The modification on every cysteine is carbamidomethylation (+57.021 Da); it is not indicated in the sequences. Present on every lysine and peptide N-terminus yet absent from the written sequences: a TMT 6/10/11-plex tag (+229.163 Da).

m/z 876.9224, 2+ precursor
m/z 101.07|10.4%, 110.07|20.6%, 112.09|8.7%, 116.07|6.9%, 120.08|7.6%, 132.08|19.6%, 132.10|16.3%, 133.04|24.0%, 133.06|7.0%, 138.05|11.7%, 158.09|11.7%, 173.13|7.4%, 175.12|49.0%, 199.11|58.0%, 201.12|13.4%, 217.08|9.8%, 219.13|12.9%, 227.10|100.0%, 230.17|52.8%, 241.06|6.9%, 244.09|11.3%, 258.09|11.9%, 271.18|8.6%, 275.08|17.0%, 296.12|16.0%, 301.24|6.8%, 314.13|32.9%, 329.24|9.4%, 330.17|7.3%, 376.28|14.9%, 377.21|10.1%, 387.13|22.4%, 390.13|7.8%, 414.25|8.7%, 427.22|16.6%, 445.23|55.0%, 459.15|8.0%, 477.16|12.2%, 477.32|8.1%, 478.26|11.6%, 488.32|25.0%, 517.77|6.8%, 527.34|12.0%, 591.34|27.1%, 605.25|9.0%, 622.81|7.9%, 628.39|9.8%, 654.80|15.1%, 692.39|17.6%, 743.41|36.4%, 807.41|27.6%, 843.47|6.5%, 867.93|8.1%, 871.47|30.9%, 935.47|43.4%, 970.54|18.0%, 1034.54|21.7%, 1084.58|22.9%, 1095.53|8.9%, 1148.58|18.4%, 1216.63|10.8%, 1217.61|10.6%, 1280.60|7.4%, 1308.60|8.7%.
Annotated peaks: 132.10 [y1+ +L]; 219.13 [y2+ +S]; 445.23 [y4+ +PE]; 605.25 [y5+ +C]; 377.21 [b1+ +M(ox)]; 478.26 [b2+ +T]; 591.34 [b3+ +I]; 692.39 [b4+ +T]; 807.41 [b5+ +D]; 935.47 [b6+ +Q]; 1034.54 [b7+ +V]; 1148.58 [b8+ +N]; 1308.60 [b9+ +C]; 201.12 [y2-H2O+]; 330.17 [y3-H2O+]; 427.22 [y4-H2O+]; 414.25 [b2-CH4SO+]; 527.34 [b3-CH4SO+]; 628.39 [b4-CH4SO+]; 743.41 [b5-CH4SO+]; 871.47 [b6-CH4SO+]; 970.54 [b7-CH4SO+]; 1084.58 [b8-CH4SO+]; 296.12 [int PES-H2O]; 314.13 [int PES]; 387.13 [int CPE]; 101.07 [imm(Q)]; 133.04 [imm(C(cam))]; 230.17 [tag ion]
Best candidate: M(ox)TITDQVNCPESL
Est. probability: 0.99
Formula: C69[13C]4H122N17[15N]O27S2
Theoretical neutral mass: 1751.8273 Da
Error: +1.7 ppm
Matched intensity: 53%
Bonds covered: 11 of 12
Neutral mass: 1751.830 Da

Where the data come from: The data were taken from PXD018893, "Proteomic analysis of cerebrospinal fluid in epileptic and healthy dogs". Sample species: Canis lupus familiaris. Sample details: material: cerebrospinal fluid. The protease used was trypsin. The mass spectrometer was Q Exactive Plus.